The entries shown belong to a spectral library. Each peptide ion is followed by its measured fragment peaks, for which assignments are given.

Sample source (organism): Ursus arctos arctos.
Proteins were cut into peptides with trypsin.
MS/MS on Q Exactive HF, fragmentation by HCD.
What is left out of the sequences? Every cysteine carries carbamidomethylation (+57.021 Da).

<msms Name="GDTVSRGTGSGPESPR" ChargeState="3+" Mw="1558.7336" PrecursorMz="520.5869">
<mz_array>116.0715 127.0508 127.0874 141.0666 145.0614 155.0823 159.0772 171.0772 173.0565 173.1292 175.1201 187.0721 209.9761 255.1463 256.0934 272.1733 274.1047 286.1409 293.1543 299.0640 300.0638 327.1670 359.2050 383.1933 470.2360 487.2287 488.2481 553.2636 585.2974 594.2948 642.3215 643.8289 657.2979 694.3519 738.3484 754.3518 766.3874 786.3744 853.4191 924.4203</mz_array>
<intensity_array>32.6 18.6 10.7 22.7 10.5 8.6 39.7 9.8 13.4 15.4 10.0 31.0 9.1 8.8 13.6 8.8 17.8 22.4 40.8 15.3 14.5 9.3 34.1 21.8 12.4 19.7 30.8 16.7 55.1 100.0 24.1 51.7 14.9 47.4 8.4 12.6 23.0 10.0 86.9 17.9</intensity_array>
<label>"" "" "GP-CO internal" "GT-H2O internal" "a2" "GP internal" "GT internal" "" "b2" "" "y1" "" "" "y2-NH3" "b3-H2O" "y2" "b3" "" "y5++" "" "" "" "y3" "" "y4-H2O" "" "y4" "" "y5" "y12++" "y6" "y13++" "" "y14++" "" "" "" "y8" "" ""</label>
</msms>
Reliability: 99%

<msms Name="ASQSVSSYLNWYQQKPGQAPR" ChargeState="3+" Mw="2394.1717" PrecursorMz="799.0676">
<mz_array>175.1197 198.0878 214.1194 216.0994 269.1261 272.1738 292.1299 311.1735 356.1563 370.1723 554.2582 625.3435 653.3306 655.3537 659.3497 679.8542 730.3840 736.8782 753.4459 758.4159 786.4178 823.4315 867.9432 881.5093 887.4656 954.9800 961.9852 1002.4891 1009.5569 1011.5204 1055.0355 1057.5458 1058.5289 1101.5626 1172.6239 1185.6025 1358.7025 1459.7560 1460.7367 1472.7476</mz_array>
<intensity_array>10.5 10.6 9.7 13.2 9.9 12.8 9.6 9.3 16.5 9.8 12.7 100.0 15.7 14.9 40.9 10.1 9.6 12.9 18.5 18.5 11.8 9.4 9.5 17.5 8.8 16.7 31.4 20.6 26.5 9.0 15.5 34.2 8.7 10.2 31.4 13.2 14.9 13.5 8.5 14.1</intensity_array>
<label>"y1" "SQ-H2O internal" "" "SQ internal" "b3-H2O" "y2" "YQ internal" "" "b4-H2O" "" "" "y6" "" "" "" "y11++" "" "y12++" "y7" "" "" "" "" "y8" "" "" "y16++" "" "y9" "y17++" "y18++" "" "" "" "y10" "" "y11" "" "" "y12"</label>
</msms>
Reliability: 99%

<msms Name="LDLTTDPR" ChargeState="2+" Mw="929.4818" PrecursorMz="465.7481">
<mz_array>70.0656 72.0813 84.0812 86.0969 129.1024 142.1227 157.1333 175.1190 183.1127 187.1085 187.1442 201.1234 209.8960 215.1389 229.1182 254.1611 255.1448 272.1716 312.1559 330.1660 342.2024 395.1925 413.2031 476.2205 488.2467 589.2946 702.3785 817.4060</mz_array>
<intensity_array>1.3 5.3 1.4 58.1 2.2 1.1 1.5 6.8 6.1 1.2 2.6 12.0 1.3 3.8 15.7 1.6 3.4 100.0 1.8 1.6 1.6 1.1 1.5 1.8 3.4 8.8 7.4 4.0</intensity_array>
<label>"imm(P)" "" "" "imm(L/I)" "" "" "" "y1" "" "" "LT-CO internal" "a2" "" "LT internal" "b2" "y2-H2O" "y2-NH3" "y2" "DLT-H2O internal" "DLT internal" "b3" "" "" "" "y4" "y5" "y6" "y7"</label>
</msms>
Reliability: 99%

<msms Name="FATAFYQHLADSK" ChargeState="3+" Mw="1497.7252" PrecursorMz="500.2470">
<mz_array>110.0716 120.0810 129.1024 130.0864 136.0758 145.0971 147.1128 155.0811 157.1335 173.0921 191.1177 209.7221 216.1352 219.1129 221.1284 226.1189 234.1447 249.1235 283.1437 302.1508 320.1602 394.7148 420.2079 437.2148 446.2600 533.2919 548.2526 554.7744 591.7990 600.3118 657.8270 670.3533 680.3628 728.3367 751.3983 781.3852 798.4094 875.4065 961.4731 1108.5420</mz_array>
<intensity_array>8.9 100.0 12.2 6.2 11.4 11.0 7.9 3.4 9.1 8.9 27.3 3.0 3.4 12.5 18.3 3.5 25.5 4.3 4.0 3.2 5.2 3.1 6.1 6.1 6.7 6.3 3.2 3.8 2.9 5.4 10.6 11.2 4.0 3.0 11.7 4.4 3.9 3.3 7.7 3.9</intensity_array>
<label>"imm(H)" "imm(F)" "y1-H2O" "y1-NH3" "imm(Y)" "AT-CO internal" "y1" "AT-H2O internal" "" "AT internal" "a2" "" "y2-H2O" "b2" "" "" "y2" "" "" "b3-H2O" "b3" "" "y4" "HLAD internal" "" "y5" "" "y9++" "" "" "" "y6" "" "" "" "y7-NH3" "y7" "" "y8" "y9"</label>
</msms>
Reliability: 99%

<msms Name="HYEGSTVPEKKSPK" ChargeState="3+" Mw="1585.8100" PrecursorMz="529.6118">
<mz_array>110.0716 129.1022 147.1122 199.1071 209.6103 226.1540 227.1023 240.1331 244.1663 257.1969 273.1346 301.1289 306.1323 320.1311 331.1971 355.1973 398.2388 407.2447 412.1624 459.2913 483.2906 487.1923 534.3021 556.2149 569.3746 570.3216 574.2253 587.3852 617.2910 639.2519 647.2788 657.2623 675.2728 698.4224 716.4267 746.3469 756.3337 774.3486 795.4749 813.4819</mz_array>
<intensity_array>50.6 40.3 7.0 9.4 21.8 10.5 15.7 7.1 18.7 6.8 22.4 34.3 9.1 12.6 15.3 19.4 23.0 53.3 7.7 8.8 15.8 9.8 9.3 20.6 6.6 30.0 13.8 22.4 10.3 27.5 6.3 67.6 47.8 6.9 14.4 7.4 13.0 12.2 12.7 100.0</intensity_array>
<label>"imm(H)" "y1-H2O" "y1" "PE-CO internal" "" "y2-H2O" "PE internal" "" "y2" "KK internal" "a2" "b2" "" "" "y3" "PEK internal" "y7-H2O++" "y7++" "b3-H2O" "y4" "PEKK internal" "b4" "" "b5-H2O" "y5-H2O" "y11-H2O++" "b5" "y5" "" "" "a6" "b6-H2O" "b6" "y6-H2O" "y6" "" "b7-H2O" "" "y7-H2O" "y7"</label>
</msms>
Reliability: 99%